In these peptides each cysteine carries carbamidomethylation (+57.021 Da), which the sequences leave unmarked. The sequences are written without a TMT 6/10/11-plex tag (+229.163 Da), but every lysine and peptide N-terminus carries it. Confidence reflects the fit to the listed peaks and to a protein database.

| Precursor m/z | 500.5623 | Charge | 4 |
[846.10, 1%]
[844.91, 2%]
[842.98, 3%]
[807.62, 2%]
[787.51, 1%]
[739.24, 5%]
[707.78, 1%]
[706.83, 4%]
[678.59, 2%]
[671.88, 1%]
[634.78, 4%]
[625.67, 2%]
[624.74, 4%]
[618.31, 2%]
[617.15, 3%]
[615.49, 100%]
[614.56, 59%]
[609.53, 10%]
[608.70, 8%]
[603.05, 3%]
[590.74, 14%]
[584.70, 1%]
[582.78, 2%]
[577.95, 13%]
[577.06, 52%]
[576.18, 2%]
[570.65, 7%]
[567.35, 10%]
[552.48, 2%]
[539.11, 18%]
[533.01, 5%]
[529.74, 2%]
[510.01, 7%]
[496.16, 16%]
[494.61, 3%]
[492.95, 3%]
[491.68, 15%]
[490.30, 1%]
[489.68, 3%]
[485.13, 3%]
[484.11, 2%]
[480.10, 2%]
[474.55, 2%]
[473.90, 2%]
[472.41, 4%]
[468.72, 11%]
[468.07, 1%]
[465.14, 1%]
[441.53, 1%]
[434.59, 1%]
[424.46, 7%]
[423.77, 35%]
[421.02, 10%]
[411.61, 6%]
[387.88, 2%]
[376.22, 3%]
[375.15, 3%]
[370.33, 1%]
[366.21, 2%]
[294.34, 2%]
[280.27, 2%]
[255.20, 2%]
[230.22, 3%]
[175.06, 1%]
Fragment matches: 255.20 is y2-NH3, 294.34 is b1(2+), 421.02 is b6(3+), 423.77 is b4(2+) or y10(3+), 496.16 is parent-H2O(4+), 539.11 is b10(3+), 567.35 is y5-H2O, 577.06 is b11(3+) or y9(2+), 678.59 is y11(2+), 706.83 is y12(2+)
Candidate: KGSDGKPGLSLPR
Probability correct: 0.99
Close rivals: none close
PTMs: only the fixed ones; Intensity explained: 30%; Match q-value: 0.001; Observed mass: 1998.220 Da; Stretches of unproven order: S3-K6, P7-S10, L11-R13

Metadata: The sample was prepared from Mus musculus. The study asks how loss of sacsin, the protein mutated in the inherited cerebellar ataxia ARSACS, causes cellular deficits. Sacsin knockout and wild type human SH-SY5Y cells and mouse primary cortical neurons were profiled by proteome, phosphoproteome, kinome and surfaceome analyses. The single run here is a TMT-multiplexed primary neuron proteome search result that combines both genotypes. The digesting enzyme was trypsin. Which fragmentation method? CID. The fragment scans are low resolution (about ±0.5 m/z).